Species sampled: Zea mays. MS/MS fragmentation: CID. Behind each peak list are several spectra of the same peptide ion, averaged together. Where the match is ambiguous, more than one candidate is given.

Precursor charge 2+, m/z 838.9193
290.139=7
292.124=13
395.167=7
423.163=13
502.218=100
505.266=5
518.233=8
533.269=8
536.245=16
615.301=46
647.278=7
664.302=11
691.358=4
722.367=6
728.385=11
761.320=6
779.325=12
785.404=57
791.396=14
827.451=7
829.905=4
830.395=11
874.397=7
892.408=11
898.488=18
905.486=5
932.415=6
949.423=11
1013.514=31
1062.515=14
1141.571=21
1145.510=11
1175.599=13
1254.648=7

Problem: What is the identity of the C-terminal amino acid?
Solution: Arginine (R)

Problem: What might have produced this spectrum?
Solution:
  SFGMLQDLGIIPDDR (99%)

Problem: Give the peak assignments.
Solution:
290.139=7 y2
292.124=13 b3
395.167=7 a4
423.163=13 b4
502.218=100 y4
505.266=5 unknown
518.233=8 b5-18
533.269=8 unknown
536.245=16 b5
615.301=46 y5
647.278=7 b6-17
664.302=11 b6
691.358=4 unknown
722.367=6 unknown
728.385=11 y6
761.320=6 b7-18
779.325=12 b7
785.404=57 y7
791.396=14 unknown
827.451=7 unknown
829.905=4 parent-18^2
830.395=11 parent-17^2
874.397=7 b8-18
892.408=11 b8
898.488=18 y8
905.486=5 unknown
932.415=6 b9-17
949.423=11 b9
1013.514=31 y9
1062.515=14 b10
1141.571=21 y10
1145.510=11 unknown
1175.599=13 b11
1254.648=7 y11

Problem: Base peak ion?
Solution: The ion at m/z 502.218 is y4, corresponding to the last 4 residues (PDDR), charge 1+.

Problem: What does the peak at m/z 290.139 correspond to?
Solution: m/z 290.139 is y2: the last 2 residues (DR), charge 1+.

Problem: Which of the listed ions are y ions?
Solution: y2, y4, y5, y6, y7, y8, y9, y10 and y11.